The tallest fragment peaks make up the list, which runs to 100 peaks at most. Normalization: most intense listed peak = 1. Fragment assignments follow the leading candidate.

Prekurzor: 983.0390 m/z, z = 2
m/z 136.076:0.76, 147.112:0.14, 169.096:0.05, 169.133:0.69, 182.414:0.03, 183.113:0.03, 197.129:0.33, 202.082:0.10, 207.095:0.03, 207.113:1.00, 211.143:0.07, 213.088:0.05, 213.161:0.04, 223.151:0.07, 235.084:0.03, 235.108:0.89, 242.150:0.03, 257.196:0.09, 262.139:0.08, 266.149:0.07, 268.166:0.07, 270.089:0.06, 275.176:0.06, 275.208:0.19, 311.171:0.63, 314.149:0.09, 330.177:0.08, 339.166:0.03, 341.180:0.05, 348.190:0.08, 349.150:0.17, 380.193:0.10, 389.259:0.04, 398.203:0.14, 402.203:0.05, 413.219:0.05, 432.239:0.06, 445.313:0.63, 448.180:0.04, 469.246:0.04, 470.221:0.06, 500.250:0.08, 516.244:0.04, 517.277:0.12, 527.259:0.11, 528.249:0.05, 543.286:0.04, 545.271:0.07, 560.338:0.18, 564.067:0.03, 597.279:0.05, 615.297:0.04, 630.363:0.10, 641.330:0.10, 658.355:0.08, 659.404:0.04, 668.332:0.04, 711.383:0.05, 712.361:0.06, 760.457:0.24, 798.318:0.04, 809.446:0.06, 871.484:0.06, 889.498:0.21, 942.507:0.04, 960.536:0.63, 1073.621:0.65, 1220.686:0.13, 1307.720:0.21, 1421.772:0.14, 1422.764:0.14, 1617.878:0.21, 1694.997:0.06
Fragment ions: 136.076 (immonium Y), 147.112 (y1), 169.133 (internal PV-28), 197.129 (internal PV), 202.082 (internal NS), 207.113 (a2), 211.143 (internal LP), 235.108 (b2), 257.196 (y2-18), 275.208 (y2), 311.171 (internal PVN), 330.177 (b3-18), 348.190 (b3), 349.150 (internal NSF), 398.203 (internal PVNS), 445.313 (y4), 545.271 (internal PVNSF), 560.338 (y5), 630.363 (a6), 641.330 (b6-17), 658.355 (b6), 659.404 (y6), 711.383 (y13^2), 760.457 (y7), 809.446 (y15^2), 871.484 (y8-18), 889.498 (y8), 960.536 (y9), 1073.621 (y10), 1220.686 (y11), 1307.720 (y12), 1421.772 (y13), 1422.764 (y13 iso1), 1617.878 (y15)
Candidate: AYLPVNSFLAETVDGIKK
ID confidence: confident, 99%
PTMs: none
Calculated monoisotopic mass: 1964.0619 Da
Precursor mass error: +0.8 ppm
Cleavages seen: 14 of 17
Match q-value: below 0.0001
Source protein: Ribosomal protein L11 methyltransferase (prmA, A0A0B6ACR7)
Residues: 66-83
Precursor neutral mass: 1964.063 Da
Stretches of unproven order: A1-Y2, P4-V5, G15-I16

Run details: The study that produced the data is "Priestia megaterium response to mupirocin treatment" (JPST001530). The specimen is from Priestia megaterium NBRC 15308 = ATCC 14581. The sample: strain: NBRC 15308 (ATCC 14581). Digestion was done with trypsin. The measurements were made on Q Exactive.